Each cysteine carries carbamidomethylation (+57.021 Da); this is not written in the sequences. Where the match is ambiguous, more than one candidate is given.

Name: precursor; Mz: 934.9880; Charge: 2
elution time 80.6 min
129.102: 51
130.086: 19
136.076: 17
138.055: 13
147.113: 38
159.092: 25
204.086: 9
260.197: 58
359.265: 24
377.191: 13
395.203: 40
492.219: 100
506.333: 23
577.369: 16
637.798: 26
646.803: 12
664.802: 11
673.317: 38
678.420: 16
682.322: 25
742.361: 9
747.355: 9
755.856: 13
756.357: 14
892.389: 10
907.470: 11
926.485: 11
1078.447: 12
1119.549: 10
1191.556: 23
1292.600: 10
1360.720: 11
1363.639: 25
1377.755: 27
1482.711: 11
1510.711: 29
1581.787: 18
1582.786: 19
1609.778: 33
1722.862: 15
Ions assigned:
| m/z | ion |
|---|---|
| 129.102 | y1-18 |
| 130.086 | y1-17 |
| 136.076 | immonium Y |
| 147.113 | y1 |
| 159.092 | immonium W |
| 260.197 | y2 |
| 359.265 | y3 |
| 377.191 | b3 |
| 492.219 | b4 |
| 506.333 | y4 |
| 577.369 | y5 |
| 637.798 | b11-18^2 |
| 646.803 | b11^2 |
| 673.317 | b12-18^2 |
| 678.420 | y6 |
| 682.322 | b12^2 |
| 755.856 | b13^2 |
| 756.357 | b13^2 isotope |
| 892.389 | b8 |
| 1191.556 | b10 |
| 1292.600 | b11 |
| 1360.720 | y12-17 |
| 1363.639 | b12 |
| 1377.755 | y12 |
| 1482.711 | a13 |
| 1510.711 | b13 |
| 1581.787 | a14 |
| 1582.786 | a14 isotope |
| 1609.778 | b14 |
| 1722.862 | b15 |
Suggested sequence: YGRN[Deamidated]QGNTWLTAFVLK
Conf.: 95%
Mods: deamidation on N4 | Elemental formula: C86H129N23O24 | Calculated mass: 1867.9581 Da | Error: +1.8 ppm | Matched intensity: 85% | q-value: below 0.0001

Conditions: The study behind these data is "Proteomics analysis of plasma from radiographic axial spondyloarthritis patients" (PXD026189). The sample derives from Homo sapiens. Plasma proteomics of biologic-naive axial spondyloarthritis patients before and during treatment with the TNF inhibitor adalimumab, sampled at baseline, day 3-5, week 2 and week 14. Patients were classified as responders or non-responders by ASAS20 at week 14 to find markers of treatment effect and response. Experimental condition: material: depleted plasma; treatment: adalimumab; clinical group: axial spondyloarthritis, non-responder. Enzyme: trypsin. What were the spectra measured on? Q Exactive HF.